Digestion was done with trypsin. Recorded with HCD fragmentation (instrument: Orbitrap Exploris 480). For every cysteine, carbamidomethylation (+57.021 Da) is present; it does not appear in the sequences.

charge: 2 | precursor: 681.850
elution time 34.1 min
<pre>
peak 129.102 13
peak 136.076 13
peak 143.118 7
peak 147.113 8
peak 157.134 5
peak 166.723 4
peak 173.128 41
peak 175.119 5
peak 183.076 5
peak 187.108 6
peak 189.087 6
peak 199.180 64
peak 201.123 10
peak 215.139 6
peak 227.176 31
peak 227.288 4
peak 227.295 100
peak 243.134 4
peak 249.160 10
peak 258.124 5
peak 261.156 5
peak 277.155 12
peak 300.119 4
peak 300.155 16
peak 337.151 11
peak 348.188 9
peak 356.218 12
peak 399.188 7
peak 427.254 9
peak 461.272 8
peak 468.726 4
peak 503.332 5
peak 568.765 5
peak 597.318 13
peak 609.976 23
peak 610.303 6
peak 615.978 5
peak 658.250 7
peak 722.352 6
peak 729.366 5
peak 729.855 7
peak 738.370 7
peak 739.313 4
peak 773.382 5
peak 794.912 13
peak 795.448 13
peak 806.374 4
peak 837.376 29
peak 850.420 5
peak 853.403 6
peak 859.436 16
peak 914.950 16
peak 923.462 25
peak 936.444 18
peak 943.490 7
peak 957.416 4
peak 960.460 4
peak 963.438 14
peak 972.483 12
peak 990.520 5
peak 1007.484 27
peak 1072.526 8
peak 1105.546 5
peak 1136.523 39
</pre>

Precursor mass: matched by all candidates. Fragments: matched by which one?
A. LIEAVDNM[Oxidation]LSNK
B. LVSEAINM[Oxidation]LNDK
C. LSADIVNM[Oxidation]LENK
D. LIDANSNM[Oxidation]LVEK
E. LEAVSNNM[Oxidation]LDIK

A, sequence LIEAVDNM[Oxidation]LSNK. b and y ions matched to peaks: 14 for A, 1 for B, 3 for C, 4 for D and 2 for E.

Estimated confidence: 99%
Ion assignments: 199.180 is a2, 1136.523 is y10, 227.176 is b2, 837.376 is y7, 1007.484 is y9, 936.444 is y8, 300.155 is int(EAV), 129.102 is y1-H2O, 356.218 is b3, 427.254 is b4, 348.188 is y3, 461.272 is y4, 147.113 is y1, 1072.526 is y10-CH4SO, 738.370 is b7-NH3, 943.490 is y9-CH4SO, 722.352 is y6, 773.382 is y7-CH4SO, 261.156 is y2, 568.765 is y10++, 468.726 is y8++